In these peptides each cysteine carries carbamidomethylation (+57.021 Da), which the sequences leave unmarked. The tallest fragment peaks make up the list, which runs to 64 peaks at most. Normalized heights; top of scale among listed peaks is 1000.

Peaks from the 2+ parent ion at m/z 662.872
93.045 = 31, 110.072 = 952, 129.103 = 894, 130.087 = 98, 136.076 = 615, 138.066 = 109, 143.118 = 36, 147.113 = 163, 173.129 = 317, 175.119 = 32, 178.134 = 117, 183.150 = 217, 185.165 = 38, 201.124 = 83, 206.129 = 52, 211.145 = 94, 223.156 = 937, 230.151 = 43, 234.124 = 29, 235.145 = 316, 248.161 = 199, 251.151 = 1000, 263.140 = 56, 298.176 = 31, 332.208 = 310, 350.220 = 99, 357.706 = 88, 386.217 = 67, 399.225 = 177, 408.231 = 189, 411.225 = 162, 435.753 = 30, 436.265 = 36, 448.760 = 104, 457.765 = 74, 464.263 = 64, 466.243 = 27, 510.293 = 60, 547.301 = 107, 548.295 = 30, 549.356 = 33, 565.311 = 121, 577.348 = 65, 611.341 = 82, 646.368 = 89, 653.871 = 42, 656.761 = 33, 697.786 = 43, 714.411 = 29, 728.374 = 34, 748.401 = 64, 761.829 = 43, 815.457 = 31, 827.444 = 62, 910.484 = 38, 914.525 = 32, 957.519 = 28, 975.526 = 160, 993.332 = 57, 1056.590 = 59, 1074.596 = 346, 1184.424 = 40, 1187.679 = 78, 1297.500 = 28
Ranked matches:
* HLVGGLHTVYTK (prob. 0.99)
Share of listed intensity explained: 83% | Cleavages seen: 10 of 11 | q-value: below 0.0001 | Observed mass: 1323.729 Da | Stretches of unproven order: none
Fragment matches: 147.113 y1, 248.161 y2, 411.225 y3, 510.293 y4, 611.341 y5, 748.401 y6, 975.526 y9, 1074.596 y10, 1187.679 y11, 251.151 b2, 350.220 b3, 464.263 b5, 577.348 b6, 714.411 b7, 357.706 b7^2+, 815.457 b8, 408.231 b8^2+, 914.525 b9, 457.765 b9^2+, 129.103 y1-H2O, 130.087 y1-NH3, 230.151 y2-H2O, 957.519 y9-H2O, 1056.590 y10-H2O, 332.208 b3-H2O, 399.225 b8-H2O^2+, 448.760 b9-H2O^2+, 223.156 a2, 436.265 a5, 653.871 parent-H2O^2+, 173.129 internal TV-CO, 201.124 internal TV, 235.145 internal VY-CO, 263.140 internal VY, 110.072 immonium H, 136.076 immonium Y

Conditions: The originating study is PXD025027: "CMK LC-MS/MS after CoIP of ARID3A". The specimen is from Homo sapiens. Conditions of this sample: strain: CMK; health: myeloid leukemia of Down syndrome (cell line); extract: anti-ARID3A pull-down. The peptides come from proteins digested with trypsin. Fragmentation: HCD; instrument: Q Exactive HF.